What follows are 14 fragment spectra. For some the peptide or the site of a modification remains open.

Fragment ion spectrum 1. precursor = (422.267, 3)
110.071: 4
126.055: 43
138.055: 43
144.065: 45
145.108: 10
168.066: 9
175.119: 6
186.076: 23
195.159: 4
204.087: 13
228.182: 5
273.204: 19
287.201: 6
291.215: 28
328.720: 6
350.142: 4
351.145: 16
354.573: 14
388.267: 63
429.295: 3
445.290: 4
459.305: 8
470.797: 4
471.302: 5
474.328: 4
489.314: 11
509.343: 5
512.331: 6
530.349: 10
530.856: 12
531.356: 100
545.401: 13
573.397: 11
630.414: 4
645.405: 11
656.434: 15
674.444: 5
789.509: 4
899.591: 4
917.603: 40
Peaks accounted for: no assignments
Match: unknown
Observed mass: 1263.779 Da

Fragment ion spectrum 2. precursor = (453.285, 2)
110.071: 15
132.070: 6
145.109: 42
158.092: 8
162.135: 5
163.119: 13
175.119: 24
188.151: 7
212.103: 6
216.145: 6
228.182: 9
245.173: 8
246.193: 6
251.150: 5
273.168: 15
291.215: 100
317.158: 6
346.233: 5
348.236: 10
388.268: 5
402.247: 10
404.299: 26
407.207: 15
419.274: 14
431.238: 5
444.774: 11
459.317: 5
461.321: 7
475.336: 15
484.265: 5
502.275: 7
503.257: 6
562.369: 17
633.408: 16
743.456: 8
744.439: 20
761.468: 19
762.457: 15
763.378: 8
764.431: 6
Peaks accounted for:
- 291.215: y1
- 461.321: y3
- 562.369: y4
- 633.408: y5
- 216.145: b1
- 273.168: b2
- 188.151: a1
- 245.173: a2
- 444.774: prec-NH3^2
- 145.109: intact tag
Match: [iTRAQ4plex]-AGATAVK[iTRAQ4plex]
Est. probability: 0.70
Not ruled out: [iTRAQ4plex]-AGVTAAK[iTRAQ4plex] - 0.05
More than one peptide fits the precursor and some of the fragments.
Observed mass: 904.555 Da

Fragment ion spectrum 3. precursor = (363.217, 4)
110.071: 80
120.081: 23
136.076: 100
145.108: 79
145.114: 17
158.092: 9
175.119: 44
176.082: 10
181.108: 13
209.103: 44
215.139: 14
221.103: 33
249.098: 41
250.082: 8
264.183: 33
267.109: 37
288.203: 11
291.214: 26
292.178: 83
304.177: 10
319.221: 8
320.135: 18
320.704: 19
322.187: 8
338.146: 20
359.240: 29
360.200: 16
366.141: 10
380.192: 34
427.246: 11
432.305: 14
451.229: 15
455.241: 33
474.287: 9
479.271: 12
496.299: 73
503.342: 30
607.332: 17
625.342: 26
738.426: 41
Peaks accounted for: no assignments
Match: none found
Observed mass: 1448.839 Da

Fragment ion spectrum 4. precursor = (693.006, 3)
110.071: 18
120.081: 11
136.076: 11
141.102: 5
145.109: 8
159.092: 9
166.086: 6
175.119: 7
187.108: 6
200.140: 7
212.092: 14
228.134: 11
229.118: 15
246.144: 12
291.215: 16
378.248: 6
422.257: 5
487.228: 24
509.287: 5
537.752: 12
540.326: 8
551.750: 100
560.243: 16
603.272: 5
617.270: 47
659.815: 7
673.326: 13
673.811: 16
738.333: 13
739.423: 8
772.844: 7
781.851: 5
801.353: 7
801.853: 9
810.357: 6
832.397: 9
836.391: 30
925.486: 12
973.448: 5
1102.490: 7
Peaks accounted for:
- 175.119: y1
- 159.092: imm. W
- 145.109: intact tag
Match: [iTRAQ4plex]-ATDWEATNEAIEEQVAR
Est. probability: 0.60
Not ruled out: [iTRAQ4plex]-LFSC[Carbamidomethyl]SPTGTVDMQSMK[iTRAQ4plex] - 0.10
More than one peptide fits the precursor and some of the fragments.
Observed mass: 2075.996 Da

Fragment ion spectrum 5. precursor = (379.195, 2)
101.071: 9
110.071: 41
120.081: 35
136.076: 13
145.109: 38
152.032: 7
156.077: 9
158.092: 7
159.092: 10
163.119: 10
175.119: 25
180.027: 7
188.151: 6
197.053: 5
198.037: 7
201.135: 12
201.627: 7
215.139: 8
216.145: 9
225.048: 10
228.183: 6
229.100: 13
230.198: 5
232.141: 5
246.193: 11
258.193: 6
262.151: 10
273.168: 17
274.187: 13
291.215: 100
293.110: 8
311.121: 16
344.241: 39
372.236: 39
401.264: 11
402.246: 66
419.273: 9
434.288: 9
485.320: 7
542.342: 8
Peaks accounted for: no assignments
Match: no confident match
Observed mass: 756.375 Da

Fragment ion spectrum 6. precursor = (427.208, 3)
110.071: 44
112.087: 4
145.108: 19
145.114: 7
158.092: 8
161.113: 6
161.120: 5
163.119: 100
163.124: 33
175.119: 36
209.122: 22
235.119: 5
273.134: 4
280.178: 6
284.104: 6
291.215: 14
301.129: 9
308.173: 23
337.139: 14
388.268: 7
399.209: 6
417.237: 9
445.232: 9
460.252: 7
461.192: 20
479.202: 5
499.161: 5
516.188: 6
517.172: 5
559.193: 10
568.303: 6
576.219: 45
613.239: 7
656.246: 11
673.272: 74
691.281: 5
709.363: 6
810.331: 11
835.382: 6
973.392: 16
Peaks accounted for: no assignments
Match: unassigned
Observed mass: 1278.602 Da

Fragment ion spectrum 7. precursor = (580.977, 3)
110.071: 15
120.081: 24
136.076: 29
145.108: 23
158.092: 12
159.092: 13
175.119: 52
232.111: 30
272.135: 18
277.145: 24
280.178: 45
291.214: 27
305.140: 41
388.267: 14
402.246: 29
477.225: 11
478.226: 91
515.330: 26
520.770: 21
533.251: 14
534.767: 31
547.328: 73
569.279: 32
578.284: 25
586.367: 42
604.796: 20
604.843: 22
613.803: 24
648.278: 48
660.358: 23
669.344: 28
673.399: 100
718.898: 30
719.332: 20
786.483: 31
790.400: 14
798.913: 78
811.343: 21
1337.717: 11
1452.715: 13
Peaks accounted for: no assignments
Match: no reliable match
Observed mass: 1739.909 Da

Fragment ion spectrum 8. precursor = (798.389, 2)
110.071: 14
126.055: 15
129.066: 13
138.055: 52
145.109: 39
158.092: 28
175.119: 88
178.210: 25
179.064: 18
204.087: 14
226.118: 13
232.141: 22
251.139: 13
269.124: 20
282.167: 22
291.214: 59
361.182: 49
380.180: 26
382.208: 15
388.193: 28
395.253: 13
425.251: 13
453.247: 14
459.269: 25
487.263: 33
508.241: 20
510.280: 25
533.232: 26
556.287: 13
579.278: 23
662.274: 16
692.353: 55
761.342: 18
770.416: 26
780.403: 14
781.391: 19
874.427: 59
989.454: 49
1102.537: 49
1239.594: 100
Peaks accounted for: no assignments
Match: no peptide assigned
Observed mass: 1594.763 Da

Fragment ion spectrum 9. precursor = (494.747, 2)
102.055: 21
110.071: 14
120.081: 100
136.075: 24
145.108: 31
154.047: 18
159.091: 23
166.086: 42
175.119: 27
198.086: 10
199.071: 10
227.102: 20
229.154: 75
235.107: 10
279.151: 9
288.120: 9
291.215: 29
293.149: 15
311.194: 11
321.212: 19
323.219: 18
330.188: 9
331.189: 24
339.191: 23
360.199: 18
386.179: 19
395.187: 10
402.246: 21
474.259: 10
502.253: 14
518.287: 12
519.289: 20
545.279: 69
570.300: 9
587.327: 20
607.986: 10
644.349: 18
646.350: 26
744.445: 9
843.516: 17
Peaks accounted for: no assignments
Match: no confident match
Observed mass: 987.479 Da

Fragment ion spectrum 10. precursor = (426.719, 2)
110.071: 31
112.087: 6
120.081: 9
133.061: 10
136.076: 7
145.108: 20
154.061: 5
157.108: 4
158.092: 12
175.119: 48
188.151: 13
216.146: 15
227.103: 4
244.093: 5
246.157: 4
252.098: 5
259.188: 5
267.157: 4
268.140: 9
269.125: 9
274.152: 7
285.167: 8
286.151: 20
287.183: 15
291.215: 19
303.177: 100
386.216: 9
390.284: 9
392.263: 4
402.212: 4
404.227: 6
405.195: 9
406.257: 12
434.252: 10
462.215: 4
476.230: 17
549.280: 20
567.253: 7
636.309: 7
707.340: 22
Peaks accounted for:
- 175.119: y1
- 216.146: b1
- 303.177: b2
- 157.108: y1-H2O
- 158.092: y1-NH3
- 285.167: b2-H2O
- 188.151: a1
- 112.087: imm. R-NH3
- 145.108: intact tag
Match: [iTRAQ4plex]-ASGSSSGR
Est. probability: 0.20
Not ruled out: [iTRAQ4plex]-ASGSTER with an M+1 precursor - 0.10
More than one peptide fits the precursor and some of the fragments.
Observed mass: 851.423 Da

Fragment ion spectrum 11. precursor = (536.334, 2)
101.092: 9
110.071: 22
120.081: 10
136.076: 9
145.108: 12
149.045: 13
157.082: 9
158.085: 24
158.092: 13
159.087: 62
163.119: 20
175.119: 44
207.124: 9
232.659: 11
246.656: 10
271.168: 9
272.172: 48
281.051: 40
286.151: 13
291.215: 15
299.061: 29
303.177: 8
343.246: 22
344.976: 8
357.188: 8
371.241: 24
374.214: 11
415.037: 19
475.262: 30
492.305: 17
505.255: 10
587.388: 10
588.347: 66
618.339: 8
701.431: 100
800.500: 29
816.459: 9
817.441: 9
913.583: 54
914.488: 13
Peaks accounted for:
- 175.119: y1
- 272.172: y2
- 371.241: y3
- 343.246: b2
- 701.431: b5
- 800.500: b6
- 158.092: y1-NH3
- 145.108: intact tag
Match: [iTRAQ4plex]-VVMARVPR
Est. probability: 0.40
Observed mass: 1070.653 Da

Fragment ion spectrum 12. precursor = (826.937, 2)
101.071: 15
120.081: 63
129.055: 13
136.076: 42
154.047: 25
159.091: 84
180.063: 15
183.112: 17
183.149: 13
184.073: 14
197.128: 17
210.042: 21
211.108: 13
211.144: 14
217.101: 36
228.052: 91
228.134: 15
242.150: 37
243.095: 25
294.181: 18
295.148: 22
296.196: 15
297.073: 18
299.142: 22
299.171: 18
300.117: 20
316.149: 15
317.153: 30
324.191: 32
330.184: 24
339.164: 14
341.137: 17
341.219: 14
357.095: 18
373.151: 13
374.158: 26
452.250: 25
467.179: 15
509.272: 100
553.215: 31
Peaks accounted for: no assignments
Match: no reliable match
Observed mass: 1651.859 Da

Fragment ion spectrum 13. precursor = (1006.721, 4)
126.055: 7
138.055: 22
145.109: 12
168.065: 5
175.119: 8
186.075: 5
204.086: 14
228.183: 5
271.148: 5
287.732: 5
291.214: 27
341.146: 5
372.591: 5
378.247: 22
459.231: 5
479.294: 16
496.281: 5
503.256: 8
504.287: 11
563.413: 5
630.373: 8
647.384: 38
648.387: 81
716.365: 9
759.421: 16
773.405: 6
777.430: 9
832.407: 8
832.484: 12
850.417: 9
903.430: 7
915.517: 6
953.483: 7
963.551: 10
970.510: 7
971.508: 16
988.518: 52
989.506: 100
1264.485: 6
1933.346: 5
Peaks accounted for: no assignments
Match: no confident match
Observed mass: 4022.855 Da

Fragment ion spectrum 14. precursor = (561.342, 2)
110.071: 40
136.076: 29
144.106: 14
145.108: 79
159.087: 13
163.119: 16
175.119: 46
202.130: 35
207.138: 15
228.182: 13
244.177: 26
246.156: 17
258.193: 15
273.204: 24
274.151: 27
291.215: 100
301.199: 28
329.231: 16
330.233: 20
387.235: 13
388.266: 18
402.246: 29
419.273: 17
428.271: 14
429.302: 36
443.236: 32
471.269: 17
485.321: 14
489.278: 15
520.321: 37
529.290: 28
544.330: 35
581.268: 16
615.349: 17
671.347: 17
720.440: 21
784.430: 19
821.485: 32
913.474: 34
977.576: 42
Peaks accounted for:
- 291.215: y1
- 419.273: y2
- 520.321: y3
- 720.440: y5
- 202.130: b1
- 402.246: b3
- 273.204: y1-H2O
- 145.108: intact tag
Match: [iTRAQ4plex]-GLSLSTQK[iTRAQ4plex]
Est. probability: 0.50
Not ruled out: [iTRAQ4plex]-GLSSLTQK[iTRAQ4plex] - 0.10
These differ by one swap of neighbours.
Observed mass: 1120.669 Da

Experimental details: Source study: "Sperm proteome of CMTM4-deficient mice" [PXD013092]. The sample analysed here came from Mus musculus. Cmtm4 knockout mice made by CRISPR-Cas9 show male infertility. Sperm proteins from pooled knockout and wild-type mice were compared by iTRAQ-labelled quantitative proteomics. Conditions of this sample: material: sperm; itraq mix: Cmtm4 knockout and wild type. Protein cleavage by trypsin. Data were collected on Q Exactive.